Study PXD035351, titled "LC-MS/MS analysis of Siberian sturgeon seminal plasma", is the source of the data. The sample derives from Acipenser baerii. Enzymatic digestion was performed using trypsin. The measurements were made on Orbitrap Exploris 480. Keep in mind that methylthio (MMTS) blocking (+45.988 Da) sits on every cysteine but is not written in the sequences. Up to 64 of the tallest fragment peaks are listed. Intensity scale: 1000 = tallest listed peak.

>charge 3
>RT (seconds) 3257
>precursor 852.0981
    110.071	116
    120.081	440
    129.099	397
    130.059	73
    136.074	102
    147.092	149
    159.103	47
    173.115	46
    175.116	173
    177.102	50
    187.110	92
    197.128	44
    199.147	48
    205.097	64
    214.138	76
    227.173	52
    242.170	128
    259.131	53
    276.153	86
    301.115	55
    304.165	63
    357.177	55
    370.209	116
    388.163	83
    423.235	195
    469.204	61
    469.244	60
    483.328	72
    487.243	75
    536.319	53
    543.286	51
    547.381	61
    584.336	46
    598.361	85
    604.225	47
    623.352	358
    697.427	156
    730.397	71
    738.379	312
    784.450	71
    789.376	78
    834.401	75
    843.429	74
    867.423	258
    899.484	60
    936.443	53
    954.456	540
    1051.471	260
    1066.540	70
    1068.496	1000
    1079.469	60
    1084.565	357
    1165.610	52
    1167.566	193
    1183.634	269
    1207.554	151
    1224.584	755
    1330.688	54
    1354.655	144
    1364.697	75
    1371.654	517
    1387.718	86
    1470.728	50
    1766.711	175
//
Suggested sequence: LKQIDVSN[+0.9840]GQVFGVNSEDSIFTR
Conf.: high, 98%
Close rivals: -
Elemental formula: C111H176N30O39; Precursor mass error: +0.5 ppm; Order not fixed by the main ion series: L1-I4, G9-Q10, F21-T22
Peak annotations: 175.116 y_1, 423.235 y_3, 536.319 y_4, 623.352 y_5, 738.379 y_6, 867.423 y_7, 954.456 y_8, 1068.496 y_9, 1167.566 y_10, 1224.584 y_11, 1371.654 y_12, 1470.728 y_13, 483.328 b_4, 242.170 b_4^2, 598.361 b_5, 697.427 b_6, 784.450 b_7, 899.484 b_8, 1084.565 b_10, 1183.634 b_11, 1330.688 b_12, 1387.718 b_13, 1066.540 b_20^2, 936.443 y_8-H2O, 1051.471 y_9-NH3, 1207.554 y_11-NH3, 1165.610 b_11-H2O, 177.102 internal FG-CO, 187.110 internal VS, 205.097 internal FG, 301.115 internal N[+0.9840]GQ, 304.165 internal VFG, 357.177 internal QID, 120.081 F immonium